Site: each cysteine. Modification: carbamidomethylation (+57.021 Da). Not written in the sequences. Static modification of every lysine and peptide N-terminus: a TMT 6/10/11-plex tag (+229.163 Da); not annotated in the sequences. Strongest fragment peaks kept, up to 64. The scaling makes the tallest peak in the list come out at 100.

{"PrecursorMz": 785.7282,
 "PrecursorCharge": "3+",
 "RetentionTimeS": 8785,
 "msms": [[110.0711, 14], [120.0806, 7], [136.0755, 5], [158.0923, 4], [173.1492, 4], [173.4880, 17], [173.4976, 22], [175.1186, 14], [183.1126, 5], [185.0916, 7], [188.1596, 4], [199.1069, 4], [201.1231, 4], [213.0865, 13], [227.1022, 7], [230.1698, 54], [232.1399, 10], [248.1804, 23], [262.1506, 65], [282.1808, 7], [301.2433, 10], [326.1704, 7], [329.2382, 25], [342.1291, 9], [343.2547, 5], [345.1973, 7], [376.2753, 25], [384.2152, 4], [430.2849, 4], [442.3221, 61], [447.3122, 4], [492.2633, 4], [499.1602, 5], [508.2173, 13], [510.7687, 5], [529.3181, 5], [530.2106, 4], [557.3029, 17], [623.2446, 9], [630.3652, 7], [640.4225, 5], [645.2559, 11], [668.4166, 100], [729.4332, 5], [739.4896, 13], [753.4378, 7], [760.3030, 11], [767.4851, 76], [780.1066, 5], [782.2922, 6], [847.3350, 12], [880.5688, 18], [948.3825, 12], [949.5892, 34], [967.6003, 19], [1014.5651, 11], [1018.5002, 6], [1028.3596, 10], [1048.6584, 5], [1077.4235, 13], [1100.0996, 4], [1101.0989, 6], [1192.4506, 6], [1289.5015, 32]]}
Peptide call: VLPEVLSVPDETSHDMDSR, very strong, 99%
Modified residues: only the fixed ones | Chemical formula: C97[13C]4H164N25[15N]O36S | Monoisotopic mass: 2354.1627 Da | Error: +0.0 ppm | Share of listed intensity explained: 74% | Bonds covered: 16 of 18 | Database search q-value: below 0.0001 | Precursor neutral mass: 2354.163 Da | Order taken from the database: P3-E4, M16-D17
What each peak is: {"668.4166": "b4+", "767.4851": "b5+", "262.1506": "y2+", "442.3221": "b2+", "230.1698": "intact tag", "949.5892": "b7-H2O+", "1289.5015": "y11+", "329.2382": "b1+", "967.6003": "b7+", "880.5688": "b6+", "175.1186": "y1+", "110.0711": "Imm-H", "1077.4235": "y9+", "739.4896": "a5+", "508.2173": "y4+", "213.0865": "int. PD", "847.3350": "y7+", "948.3825": "y8+", "760.3030": "y6+", "645.2559": "y11++", "301.2433": "a1+", "623.2446": "y5+", "342.1291": "int. PDE", "185.0916": "int. PD-CO", "326.1704": "int. PEV", "227.1022": "int. PE", "1192.4506": "y10+", "640.4225": "a4+", "499.1602": "int. HDMD", "183.1126": "int. LS-H2O", "1048.6584": "b8-H2O+", "158.0923": "y1-NH3+", "201.1231": "int. LS", "199.1069": "int. PE-CO", "530.2106": "y9-H2O++"}

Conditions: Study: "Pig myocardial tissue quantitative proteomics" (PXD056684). The origin of the sample is Sus scrofa domesticus. Sample details: strain: Large White; material: myocardial tissue. The protease here was trypsin. Note that the data were acquired on Orbitrap Fusion with HCD fragmentation.